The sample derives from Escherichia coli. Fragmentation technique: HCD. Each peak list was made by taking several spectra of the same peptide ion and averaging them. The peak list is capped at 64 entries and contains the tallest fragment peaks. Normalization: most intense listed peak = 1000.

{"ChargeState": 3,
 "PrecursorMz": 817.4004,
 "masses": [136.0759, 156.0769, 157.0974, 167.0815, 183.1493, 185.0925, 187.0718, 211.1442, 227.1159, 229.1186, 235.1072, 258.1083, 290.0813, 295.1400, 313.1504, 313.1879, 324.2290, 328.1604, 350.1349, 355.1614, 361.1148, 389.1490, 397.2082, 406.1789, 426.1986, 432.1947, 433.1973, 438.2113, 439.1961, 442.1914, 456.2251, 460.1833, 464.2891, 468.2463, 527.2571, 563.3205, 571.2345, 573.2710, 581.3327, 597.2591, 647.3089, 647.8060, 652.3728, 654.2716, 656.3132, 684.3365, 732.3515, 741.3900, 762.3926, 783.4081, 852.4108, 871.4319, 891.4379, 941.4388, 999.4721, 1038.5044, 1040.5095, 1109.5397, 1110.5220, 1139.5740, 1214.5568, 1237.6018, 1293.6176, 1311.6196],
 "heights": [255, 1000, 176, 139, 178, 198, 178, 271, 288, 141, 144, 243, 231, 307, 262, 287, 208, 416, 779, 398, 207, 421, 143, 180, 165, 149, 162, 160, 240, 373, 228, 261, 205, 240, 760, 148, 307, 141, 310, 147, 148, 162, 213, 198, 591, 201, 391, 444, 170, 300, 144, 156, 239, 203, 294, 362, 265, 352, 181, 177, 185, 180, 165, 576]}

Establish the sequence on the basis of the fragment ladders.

A neutral mass of 2449.179 Da follows from the precursor at m/z 817.4004 with charge 3+.

y ions read from the C-terminal end; the starting point is water plus a proton (19.018):
y1 156.0769: +137.0591 = H
y2 227.1159: +71.0390 = A
y3 328.1604: +101.0445 = T
y4 456.2251: +128.0647 = Q
y5 527.2571: +71.0320 = A
y7 741.3900: +214.1329 = a mass that would fit L/I + T
y9 999.4721: +258.0821 = maybe E + E
y11 1214.5568: +215.0847 = a mass that would fit N + T, or Q + S
y12 1311.6196: +97.0628 = P
From the final y ion to the whole peptide (MH+): 1138.57 = unidentified residues

The b-ion series, read from the N-terminus, with a start of 1.007 (one proton):
b 187.0718: +186.0645 = a mass that would fit W, or A + D, or E + G
b 258.1083: +71.0365 = A
b 355.1614: +97.0531 = P
b 468.2463: +113.0849 = L/I
b 581.3327: +113.0864 = L/I
b 652.3728: +71.0401 = A
b 941.4388: +289.0660 = unidentified residues
b 1040.5095: +99.0707 = V
b 1139.5740: +99.0645 = V

These singly charged ions give only part of the sequence: [186.0645 Da]APLLA[289.0660 Da]VVP[215.0847 Da][258.0821 Da][214.1329 Da]AQTAH. Read L as L or I.

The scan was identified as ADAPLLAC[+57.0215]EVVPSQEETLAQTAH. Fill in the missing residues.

186.0645 Da is AD, whose residues add up to 186.064.
289.0660 Da is C[+57.0215]E, whose residues add up to 289.073.
215.0847 Da is SQ, whose residues add up to 215.091.
258.0821 Da is EE, whose residues add up to 258.085.
214.1329 Da is TL, whose residues add up to 214.132.
Peptide mass: 2449.180 Da (calculated).

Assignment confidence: 0.99
Matched peaks: y(1) (156.0769), internal PS-CO (157.0974), internal PS-H2O (167.0815), internal PL-CO (183.1493), internal PS (185.0925), b(2) (187.0718), internal PL (211.1442), y(2) (227.1159), internal EV (229.1186), b(3) (258.1083), internal C[+57.0215]E (290.0813), internal PSQ-H2O (295.1400), internal PSQ (313.1504), internal LAQ (313.1879), internal PLL (324.2290), y(3) (328.1604), b(4) (355.1614), internal AC[+57.0215]E (361.1148), internal C[+57.0215]EV (389.1490), internal DAPL (397.2082), y(4)-H2O (438.2113), y(4)-NH3 (439.1961), internal PSQE (442.1914), y(4) (456.2251), internal AC[+57.0215]EV (460.1833), b(5) (468.2463), y(5) (527.2571), b(6)-H2O (563.3205), internal PSQEE (571.2345), b(6) (581.3327), y(12)-H2O(2+) (647.3089), y(12)-NH3(2+) (647.8060), b(7) (652.3728), y(12)(2+) (656.3132), internal PLLAC[+57.0215]E (684.3365), y(7) (741.3900), b(9) (941.4388), y(9) (999.4721), b(10) (1040.5095), b(11) (1139.5740), y(11) (1214.5568), y(12)-H2O (1293.6176), y(12) (1311.6196)